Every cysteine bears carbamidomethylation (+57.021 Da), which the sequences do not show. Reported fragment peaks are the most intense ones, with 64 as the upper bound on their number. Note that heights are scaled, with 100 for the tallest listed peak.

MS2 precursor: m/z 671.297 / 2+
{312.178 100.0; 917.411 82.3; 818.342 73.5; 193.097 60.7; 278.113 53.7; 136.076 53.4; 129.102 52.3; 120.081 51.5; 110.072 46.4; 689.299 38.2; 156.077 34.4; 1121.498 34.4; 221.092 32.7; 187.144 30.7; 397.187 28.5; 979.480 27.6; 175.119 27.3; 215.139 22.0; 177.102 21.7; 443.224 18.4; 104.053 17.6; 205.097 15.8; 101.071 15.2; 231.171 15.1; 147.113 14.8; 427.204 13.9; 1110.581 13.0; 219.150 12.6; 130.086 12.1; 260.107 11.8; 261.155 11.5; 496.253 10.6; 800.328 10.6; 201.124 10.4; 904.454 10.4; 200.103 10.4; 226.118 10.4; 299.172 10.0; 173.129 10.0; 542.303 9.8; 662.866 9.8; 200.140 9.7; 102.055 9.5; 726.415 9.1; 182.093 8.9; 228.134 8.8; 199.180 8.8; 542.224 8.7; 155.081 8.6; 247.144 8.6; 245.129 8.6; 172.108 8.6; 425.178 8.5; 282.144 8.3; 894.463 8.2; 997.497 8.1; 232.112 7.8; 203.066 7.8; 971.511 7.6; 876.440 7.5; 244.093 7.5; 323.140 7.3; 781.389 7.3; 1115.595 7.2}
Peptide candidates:
- GYGFVEFDDHR 99%
Molecular formula: C61H80N16O19 | Intensity explained: 59% | Cleavages seen: 8 of 10 | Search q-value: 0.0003 | Protein match: RRM domain-containing protein (NEMVEDRAFT_v1g26678, A7SAJ5) | Position in protein: 36-46 | Species: Nematostella vectensis | Measured neutral mass: 1340.579 Da
What each peak is: y1+ (175.12), y2+ (312.18), y3+ (427.20), y5+ (689.30), y6+ (818.34), y7+ (917.41), y9+ (1121.50), b2+ (221.09), b3+ (278.11), b4+ (425.18), y6-H2O+ (800.33), a2+ (193.10), a4+ (397.19), int(GF-CO) (177.10), int(GF) (205.10), int(FV-CO) (219.15), int(FV) (247.14), immonium E (102.06), immonium H (110.07), immonium F (120.08), immonium Y (136.08)

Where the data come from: The sample was prepared from Nematostella vectensis. The sample was digested using trypsin. Acquisition was done on Q Exactive. Where isotope peaks gave a fragment's charge, it was converted to its singly charged m/z.